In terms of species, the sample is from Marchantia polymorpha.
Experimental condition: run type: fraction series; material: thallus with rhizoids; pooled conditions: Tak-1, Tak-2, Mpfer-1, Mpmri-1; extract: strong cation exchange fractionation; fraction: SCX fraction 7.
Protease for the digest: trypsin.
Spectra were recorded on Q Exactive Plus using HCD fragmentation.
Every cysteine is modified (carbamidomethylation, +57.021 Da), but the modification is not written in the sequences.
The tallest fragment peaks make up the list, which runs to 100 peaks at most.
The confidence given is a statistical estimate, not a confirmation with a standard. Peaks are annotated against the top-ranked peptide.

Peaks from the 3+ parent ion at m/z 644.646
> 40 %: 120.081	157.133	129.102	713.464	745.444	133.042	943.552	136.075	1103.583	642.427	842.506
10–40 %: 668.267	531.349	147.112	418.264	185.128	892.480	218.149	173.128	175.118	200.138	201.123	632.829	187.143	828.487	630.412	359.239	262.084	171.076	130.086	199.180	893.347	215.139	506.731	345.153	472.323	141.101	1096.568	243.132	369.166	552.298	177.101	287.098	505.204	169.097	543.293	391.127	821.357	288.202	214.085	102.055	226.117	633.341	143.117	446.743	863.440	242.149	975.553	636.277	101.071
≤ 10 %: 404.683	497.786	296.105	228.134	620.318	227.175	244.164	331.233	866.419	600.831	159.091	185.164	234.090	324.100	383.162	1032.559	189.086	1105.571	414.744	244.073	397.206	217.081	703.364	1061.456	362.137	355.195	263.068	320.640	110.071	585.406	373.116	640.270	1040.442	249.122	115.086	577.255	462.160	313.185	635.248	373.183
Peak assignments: 147.112 = y1 +K; 218.149 = y2 +A; 331.233 = y3 +I; 418.264 = y4 +S; 531.349 = y5 +I; 630.412 = y6 +V; 745.444 = y7 +D; 892.480 = y8 +M(ox); 446.743 = y8(2+); 1096.568 = y10 +GF; 632.829 = y12(2+) +PA; 217.081 = b2 +TD; 505.204 = b4 +KC; 668.267 = b5 +Y; 383.162 = b6(2+) +P; 1040.442 = b9 +AGF; 129.102 = y1-H2O; 130.086 = y1-NH3; 200.138 = y2-H2O; 201.123 = y2-NH3; 414.744 = y8-CH4SO(2+); 975.553 = y9-CH4SO; 600.831 = y12-CH4SO(2+); 189.086 = a2; 640.270 = a5; 226.117 = internal PAG; 362.137 = internal M(ox)DV; 373.183 = internal PAGF; 635.248 = internal PAGFM(ox)D; 120.081 = immonium F; 133.042 = immonium C(cam); 136.075 = immonium Y
Peptide call: TDKCYPAGFM(ox)DVISIAK
Estimated probability: 99%
Other contenders: none in contention
Mods: oxidation on M10 | Molecular formula: C85H134N20O27S2 | Cleavages seen: 13 of 16 | Neutral mass: 1930.916 Da | Order not shown by the fragments: T1-D2, K3-C4, G8-F9
Further peaks fit a co-eluting peptide: AICTEAGLLALR/2 at m/z 644.36, with 175.118 = y1; 185.128 = b2; 288.202 = y2; 359.239 = y3; 472.323 = y4; 585.406 = y5; 642.427 = y6; 713.464 = y7; 842.506 = y8; 943.552 = y9; 1103.583 = y10